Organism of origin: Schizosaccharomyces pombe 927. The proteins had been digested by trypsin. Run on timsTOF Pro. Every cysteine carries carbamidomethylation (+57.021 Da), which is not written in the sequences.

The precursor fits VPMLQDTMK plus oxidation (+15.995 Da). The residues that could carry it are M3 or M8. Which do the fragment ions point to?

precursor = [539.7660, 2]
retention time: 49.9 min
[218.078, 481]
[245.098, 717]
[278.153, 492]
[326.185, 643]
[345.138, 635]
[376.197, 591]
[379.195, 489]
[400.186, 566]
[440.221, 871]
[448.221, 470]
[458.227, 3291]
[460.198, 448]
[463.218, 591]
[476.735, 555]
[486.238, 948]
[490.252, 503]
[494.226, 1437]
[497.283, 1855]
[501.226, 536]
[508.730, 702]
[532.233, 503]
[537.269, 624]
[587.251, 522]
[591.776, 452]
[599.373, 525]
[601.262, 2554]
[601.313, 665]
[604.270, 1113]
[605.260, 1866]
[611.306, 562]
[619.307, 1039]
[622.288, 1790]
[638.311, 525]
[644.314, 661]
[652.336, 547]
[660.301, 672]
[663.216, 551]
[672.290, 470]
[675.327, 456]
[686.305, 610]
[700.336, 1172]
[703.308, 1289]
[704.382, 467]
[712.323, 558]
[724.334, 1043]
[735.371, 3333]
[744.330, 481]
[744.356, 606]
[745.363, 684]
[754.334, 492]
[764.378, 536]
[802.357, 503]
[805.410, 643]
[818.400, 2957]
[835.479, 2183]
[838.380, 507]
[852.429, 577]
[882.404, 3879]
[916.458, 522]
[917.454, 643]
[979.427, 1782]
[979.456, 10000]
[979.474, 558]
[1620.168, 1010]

The location is M3: VPM[Oxidation]LQDTMK. M3, not M8, is consistent with y4 at 494.226, y5 at 622.288 and y6 at 735.371.

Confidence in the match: 99%
Annotated peaks: 278.15 is y2, 379.20 is y3, 494.23 is y4, 622.29 is y5, 735.37 is y6, 882.40 is y7, 979.46 is y8, 700.34 is b6, 604.27 is y5-H2O, 605.26 is y5-NH3, 345.14 is int QDT, 458.23 is int LQDT, 486.24 is int PM[Oxidation]LQ, 601.26 is int PM[Oxidation]LQD